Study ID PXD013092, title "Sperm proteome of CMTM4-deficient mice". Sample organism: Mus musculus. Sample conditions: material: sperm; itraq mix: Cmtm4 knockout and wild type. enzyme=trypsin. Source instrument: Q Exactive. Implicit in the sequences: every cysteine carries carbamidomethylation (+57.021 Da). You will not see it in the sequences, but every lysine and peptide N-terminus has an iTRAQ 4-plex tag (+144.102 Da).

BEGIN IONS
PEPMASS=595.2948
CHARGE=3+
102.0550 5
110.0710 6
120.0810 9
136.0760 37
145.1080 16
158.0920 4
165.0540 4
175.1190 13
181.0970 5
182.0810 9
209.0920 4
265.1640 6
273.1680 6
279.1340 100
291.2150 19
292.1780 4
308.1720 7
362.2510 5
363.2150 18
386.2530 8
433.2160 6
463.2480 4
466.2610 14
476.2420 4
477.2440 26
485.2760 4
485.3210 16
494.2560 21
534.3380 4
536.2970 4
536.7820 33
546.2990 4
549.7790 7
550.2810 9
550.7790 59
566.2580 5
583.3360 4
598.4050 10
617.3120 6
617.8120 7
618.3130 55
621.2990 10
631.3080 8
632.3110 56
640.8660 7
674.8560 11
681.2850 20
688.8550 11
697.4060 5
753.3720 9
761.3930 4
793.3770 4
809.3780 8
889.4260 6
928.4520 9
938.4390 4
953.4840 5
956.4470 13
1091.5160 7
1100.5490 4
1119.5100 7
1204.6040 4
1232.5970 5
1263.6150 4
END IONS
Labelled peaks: y1 +Y (182.0810), y2 +P (279.1340), b1 +Y (308.1720), b3 +EE (566.2580), b4 +D (681.2850), b5 +K (953.4840), b5++ (477.2440), b6 +F (1100.5490), b6++ (550.7790), b7 +Y (1263.6150), b7++ (632.3110), b8++ +L (688.8550), b9++ +E (753.3720), int KFY (583.3360), imm E (102.0550), imm F (120.0810), imm Y (136.0760), whole tag (145.1080)
Candidate: YEEDKFYLEPY
Confidence in the match: 99%
Mods: only the fixed ones; Theoretical neutral mass: 1782.8596 Da; Mass error: +1.7 ppm; Share of listed intensity explained: 48%; Backbone bonds with an ion: 9 of 10; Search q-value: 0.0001; Protein: Cytochrome b-c1 complex subunit 7 (Uqcrb, Q9D855); Precursor neutral mass: 1782.863 Da